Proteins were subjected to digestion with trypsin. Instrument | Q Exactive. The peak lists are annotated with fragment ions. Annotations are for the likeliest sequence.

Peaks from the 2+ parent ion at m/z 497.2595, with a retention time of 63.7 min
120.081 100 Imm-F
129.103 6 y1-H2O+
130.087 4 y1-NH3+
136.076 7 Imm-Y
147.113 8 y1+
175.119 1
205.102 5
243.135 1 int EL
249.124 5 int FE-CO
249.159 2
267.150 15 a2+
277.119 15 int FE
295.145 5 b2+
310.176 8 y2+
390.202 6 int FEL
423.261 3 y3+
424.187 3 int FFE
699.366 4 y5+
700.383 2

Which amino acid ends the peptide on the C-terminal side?
Lysine (K).

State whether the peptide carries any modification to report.
No, none to report.

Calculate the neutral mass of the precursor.
That works out to 992.504 Da: (m/z − 1.00728) × 2.

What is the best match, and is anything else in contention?
FFFELYK (95%)

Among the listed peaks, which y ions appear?
y1, y2, y3 and y5.

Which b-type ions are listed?
b2.

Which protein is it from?
Uncharacterized protein (HMPREF9195_00840, A0AA87NSV0, Treponema medium), residues 60 to 66.